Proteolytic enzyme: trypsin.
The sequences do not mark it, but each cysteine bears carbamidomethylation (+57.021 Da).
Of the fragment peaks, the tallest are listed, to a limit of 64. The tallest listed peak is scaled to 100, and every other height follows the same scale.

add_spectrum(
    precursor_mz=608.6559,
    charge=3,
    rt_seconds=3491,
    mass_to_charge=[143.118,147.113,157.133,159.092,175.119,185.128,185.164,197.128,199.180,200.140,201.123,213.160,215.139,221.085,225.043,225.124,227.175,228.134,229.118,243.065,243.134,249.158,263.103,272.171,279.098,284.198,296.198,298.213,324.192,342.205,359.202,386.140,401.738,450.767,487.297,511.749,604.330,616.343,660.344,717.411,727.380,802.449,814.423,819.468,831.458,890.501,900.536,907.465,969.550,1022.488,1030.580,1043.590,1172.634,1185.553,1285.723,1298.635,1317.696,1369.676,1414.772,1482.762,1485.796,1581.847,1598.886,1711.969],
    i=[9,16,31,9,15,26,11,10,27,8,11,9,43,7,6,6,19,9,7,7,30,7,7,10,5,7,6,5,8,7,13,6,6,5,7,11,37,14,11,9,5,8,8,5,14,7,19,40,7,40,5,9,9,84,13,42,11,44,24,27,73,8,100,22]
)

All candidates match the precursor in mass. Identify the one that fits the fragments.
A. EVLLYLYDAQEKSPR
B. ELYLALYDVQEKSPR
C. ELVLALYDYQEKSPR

C
Matching b and y ions: 9 for A, 7 for B and 15 for C.

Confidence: firm, 99%
Peak labels:
  175.119 y1
  272.171 y2
  359.202 y3
  487.297 y4
  616.343 y5
  907.465 y7
  1022.488 y8
  511.749 y8^2+
  1185.553 y9
  1298.635 y10
  1369.676 y11
  1482.762 y12
  1581.847 y13
  243.134 b2
  342.205 b3
  727.380 y6-NH3
  225.124 b2-H2O
  324.192 b3-H2O
  215.139 a2
  157.133 int. LA-CO
  185.128 int. LA
  185.164 int. LV-CO
  213.160 int. LV
  279.098 int. YD
  284.198 int. VLA
  298.213 int. LAL